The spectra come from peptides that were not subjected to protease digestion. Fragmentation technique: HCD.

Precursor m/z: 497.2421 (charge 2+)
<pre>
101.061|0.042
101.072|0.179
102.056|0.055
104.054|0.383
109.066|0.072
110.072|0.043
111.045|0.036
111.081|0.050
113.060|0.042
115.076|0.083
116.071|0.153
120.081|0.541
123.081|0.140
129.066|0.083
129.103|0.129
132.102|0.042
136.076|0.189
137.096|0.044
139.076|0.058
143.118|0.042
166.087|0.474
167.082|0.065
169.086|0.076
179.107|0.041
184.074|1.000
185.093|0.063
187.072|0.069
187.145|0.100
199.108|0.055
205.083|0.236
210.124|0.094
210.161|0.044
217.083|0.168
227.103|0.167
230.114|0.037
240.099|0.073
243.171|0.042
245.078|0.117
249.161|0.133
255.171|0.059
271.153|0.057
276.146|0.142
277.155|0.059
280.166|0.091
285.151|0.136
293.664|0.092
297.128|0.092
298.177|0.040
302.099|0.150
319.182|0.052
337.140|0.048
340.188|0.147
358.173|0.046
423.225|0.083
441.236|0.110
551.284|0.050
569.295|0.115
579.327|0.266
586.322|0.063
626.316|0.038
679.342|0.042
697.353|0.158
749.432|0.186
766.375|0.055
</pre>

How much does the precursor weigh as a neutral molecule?
(m/z − 1.00728) × 2 = 992.470 Da.

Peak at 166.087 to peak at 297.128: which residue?
The gap equals 131.041 and corresponds to methionine (M), which has a residue mass of 131.040.

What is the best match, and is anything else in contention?
PELTQQMF
Reliability: secure

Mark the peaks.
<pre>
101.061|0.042 n/a
101.072|0.179 imm Q
102.056|0.055 imm E
104.054|0.383 imm M
109.066|0.072 n/a
110.072|0.043 n/a
111.045|0.036 n/a
111.081|0.050 n/a
113.060|0.042 n/a
115.076|0.083 n/a
116.071|0.153 n/a
120.081|0.541 imm F
123.081|0.140 n/a
129.066|0.083 n/a
129.103|0.129 n/a
132.102|0.042 n/a
136.076|0.189 n/a
137.096|0.044 n/a
139.076|0.058 n/a
143.118|0.042 n/a
166.087|0.474 y1
167.082|0.065 n/a
169.086|0.076 n/a
179.107|0.041 n/a
184.074|1.000 n/a
185.093|0.063 n/a
187.072|0.069 n/a
187.145|0.100 n/a
199.108|0.055 a2
205.083|0.236 n/a
210.124|0.094 n/a
210.161|0.044 n/a
217.083|0.168 n/a
227.103|0.167 b2
230.114|0.037 n/a
240.099|0.073 n/a
243.171|0.042 n/a
245.078|0.117 n/a
249.161|0.133 n/a
255.171|0.059 n/a
271.153|0.057 n/a
276.146|0.142 n/a
277.155|0.059 n/a
280.166|0.091 n/a
285.151|0.136 n/a
293.664|0.092 n/a
297.128|0.092 y2
298.177|0.040 n/a
302.099|0.150 n/a
319.182|0.052 n/a
337.140|0.048 n/a
340.188|0.147 b3
358.173|0.046 internal TQQ
423.225|0.083 b4-H2O
441.236|0.110 b4
551.284|0.050 b5-H2O
569.295|0.115 b5
579.327|0.266 n/a
586.322|0.063 n/a
626.316|0.038 n/a
679.342|0.042 b6-H2O
697.353|0.158 b6
749.432|0.186 n/a
766.375|0.055 n/a
</pre>